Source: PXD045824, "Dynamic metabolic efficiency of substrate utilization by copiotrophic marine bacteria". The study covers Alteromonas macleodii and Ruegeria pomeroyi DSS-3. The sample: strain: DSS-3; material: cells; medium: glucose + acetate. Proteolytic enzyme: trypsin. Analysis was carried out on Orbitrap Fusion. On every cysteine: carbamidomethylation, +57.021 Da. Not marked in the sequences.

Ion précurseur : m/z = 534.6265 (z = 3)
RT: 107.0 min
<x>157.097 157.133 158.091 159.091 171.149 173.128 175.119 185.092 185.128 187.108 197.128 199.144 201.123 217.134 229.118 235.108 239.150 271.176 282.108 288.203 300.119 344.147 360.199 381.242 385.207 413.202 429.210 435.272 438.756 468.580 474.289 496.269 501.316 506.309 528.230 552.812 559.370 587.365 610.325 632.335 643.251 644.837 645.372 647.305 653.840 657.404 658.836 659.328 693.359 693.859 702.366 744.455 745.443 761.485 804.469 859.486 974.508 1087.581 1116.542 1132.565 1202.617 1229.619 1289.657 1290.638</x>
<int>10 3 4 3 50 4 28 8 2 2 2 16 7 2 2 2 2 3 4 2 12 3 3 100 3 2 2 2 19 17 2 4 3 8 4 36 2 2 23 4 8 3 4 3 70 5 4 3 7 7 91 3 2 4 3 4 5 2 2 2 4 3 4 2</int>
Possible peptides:
1. VVPSDLDDVRAFLR: secure
Modified residues: none
Chemical formula: C71H116N20O22
Calculated mass: 1600.8573 Da
Bond coverage: 11 of 13
Protein match: Acetyltransferase, GNAT family (SPO3628, Q5LMD6)
Protein positions: 6-19
Fragment annotation: internal PS-CO at 157.097; y1-NH3 at 158.091; a2 at 171.149; y1 at 175.119; internal PS at 185.092; internal VP at 197.128; b2 at 199.144; internal DL-CO at 201.123; internal DL at 229.118; y2-NH3 at 271.176; internal PSD-H2O at 282.108; y2 at 288.203; internal PSD at 300.119; internal DLD at 344.147; y6^2 at 381.242; internal PSDL at 413.202; y3 at 435.272; y7^2 at 438.756; y12^3 at 468.580; y8^2 at 496.269; y4 at 506.309; internal PSDLD at 528.230; y9^2 at 552.812; y10^2 at 610.325; y11-H2O^2 at 644.837; y11^2 at 653.840; y12-H2O^2 at 693.359; y12-NH3^2 at 693.859; y12^2 at 702.366; y6-NH3 at 744.455; y6 at 761.485; y7-NH3 at 859.486; y8-NH3 at 974.508; y9-NH3 at 1087.581; y10-NH3 at 1202.617; y11-NH3 at 1289.657